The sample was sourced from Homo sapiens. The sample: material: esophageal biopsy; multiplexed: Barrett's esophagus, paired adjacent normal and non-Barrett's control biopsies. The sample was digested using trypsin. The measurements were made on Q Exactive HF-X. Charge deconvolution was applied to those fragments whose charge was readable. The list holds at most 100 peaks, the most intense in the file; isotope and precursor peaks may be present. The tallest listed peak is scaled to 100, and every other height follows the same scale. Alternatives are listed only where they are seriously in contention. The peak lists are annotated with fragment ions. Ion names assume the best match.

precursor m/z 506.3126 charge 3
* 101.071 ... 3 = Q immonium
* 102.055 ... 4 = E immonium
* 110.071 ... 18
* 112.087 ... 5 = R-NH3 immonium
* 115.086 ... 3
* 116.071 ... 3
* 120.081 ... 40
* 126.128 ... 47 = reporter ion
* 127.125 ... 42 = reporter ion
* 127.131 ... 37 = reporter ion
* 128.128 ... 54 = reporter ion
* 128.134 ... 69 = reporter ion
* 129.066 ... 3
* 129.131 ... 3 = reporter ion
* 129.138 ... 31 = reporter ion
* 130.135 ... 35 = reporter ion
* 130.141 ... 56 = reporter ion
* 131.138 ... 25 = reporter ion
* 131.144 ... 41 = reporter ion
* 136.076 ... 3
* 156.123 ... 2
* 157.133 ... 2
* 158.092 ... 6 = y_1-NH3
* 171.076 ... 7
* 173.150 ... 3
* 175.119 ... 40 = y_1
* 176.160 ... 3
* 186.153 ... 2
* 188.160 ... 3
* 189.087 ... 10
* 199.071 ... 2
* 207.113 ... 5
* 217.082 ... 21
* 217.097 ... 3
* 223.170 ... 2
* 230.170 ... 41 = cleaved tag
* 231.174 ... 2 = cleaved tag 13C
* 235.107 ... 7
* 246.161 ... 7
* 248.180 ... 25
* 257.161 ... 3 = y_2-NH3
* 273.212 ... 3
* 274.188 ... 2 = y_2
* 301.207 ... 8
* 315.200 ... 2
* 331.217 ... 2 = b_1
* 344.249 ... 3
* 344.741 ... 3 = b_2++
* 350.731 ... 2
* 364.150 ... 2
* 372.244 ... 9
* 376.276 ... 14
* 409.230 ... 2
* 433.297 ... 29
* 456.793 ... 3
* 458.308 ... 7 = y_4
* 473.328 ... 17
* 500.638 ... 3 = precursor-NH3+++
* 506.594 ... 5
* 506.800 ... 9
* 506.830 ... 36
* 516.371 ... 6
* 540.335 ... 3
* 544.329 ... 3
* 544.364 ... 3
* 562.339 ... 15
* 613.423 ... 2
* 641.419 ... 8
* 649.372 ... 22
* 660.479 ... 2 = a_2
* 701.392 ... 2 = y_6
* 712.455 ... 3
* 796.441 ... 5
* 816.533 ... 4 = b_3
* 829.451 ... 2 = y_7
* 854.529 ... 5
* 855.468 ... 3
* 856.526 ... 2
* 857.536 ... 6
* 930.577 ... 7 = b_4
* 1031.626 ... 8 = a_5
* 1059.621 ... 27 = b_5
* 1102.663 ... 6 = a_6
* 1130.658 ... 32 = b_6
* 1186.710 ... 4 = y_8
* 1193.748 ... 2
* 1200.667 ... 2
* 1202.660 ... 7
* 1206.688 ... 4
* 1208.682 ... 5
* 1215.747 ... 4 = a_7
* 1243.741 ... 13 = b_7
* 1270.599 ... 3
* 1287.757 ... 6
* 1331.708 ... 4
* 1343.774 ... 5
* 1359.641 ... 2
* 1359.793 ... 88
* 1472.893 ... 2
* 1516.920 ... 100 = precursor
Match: (tmt)-TK(tmt)QNEALVR (99%)
Modifications: a TMT 6/10/11-plex tag on the N-terminus and a TMT 6/10/11-plex tag on K2
Elemental formula: C60[13C]8H119N17[15N]2O19
Mass error: +1.4 ppm
Share of listed intensity explained: 59%
Backbone bonds with an ion: 8 of 8
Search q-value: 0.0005
Stretches of unproven order: none